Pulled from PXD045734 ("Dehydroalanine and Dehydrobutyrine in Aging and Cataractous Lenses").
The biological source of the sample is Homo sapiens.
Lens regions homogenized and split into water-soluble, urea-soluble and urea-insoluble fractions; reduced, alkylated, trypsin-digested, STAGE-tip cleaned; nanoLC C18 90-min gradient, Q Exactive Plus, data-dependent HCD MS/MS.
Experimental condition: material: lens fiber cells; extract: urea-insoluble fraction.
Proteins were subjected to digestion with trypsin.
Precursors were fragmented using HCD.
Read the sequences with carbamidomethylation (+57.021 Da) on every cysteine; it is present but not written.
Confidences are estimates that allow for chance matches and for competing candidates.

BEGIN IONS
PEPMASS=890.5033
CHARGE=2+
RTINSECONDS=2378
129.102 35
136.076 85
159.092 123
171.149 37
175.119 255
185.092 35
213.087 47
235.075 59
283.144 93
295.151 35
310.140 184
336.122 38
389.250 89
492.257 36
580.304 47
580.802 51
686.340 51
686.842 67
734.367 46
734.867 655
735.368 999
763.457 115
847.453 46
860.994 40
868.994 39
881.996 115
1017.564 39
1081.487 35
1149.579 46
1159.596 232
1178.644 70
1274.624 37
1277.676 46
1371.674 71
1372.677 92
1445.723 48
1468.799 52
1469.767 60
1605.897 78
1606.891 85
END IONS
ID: VVWTVFREPIQLHR [0.60]
Measured neutral mass: 1778.992 Da
What each peak is: 175.119 y_1; 763.457 y_6; 1017.564 b_8; 1605.897 b_13; 295.151 y_2-NH3; 1178.644 y_9-NH3; 171.149 a_2; 881.996 prec-NH3^2+; 159.092 imm W; 1606.891 b_13 iso1
Apparently also in the isolation window: FYPPDPSQLTEDITR [z=2] - 389.250 y_3; 734.367 y_6; 847.453 y_7; 1159.596 y_10; 1274.624 y_11; 1371.674 y_12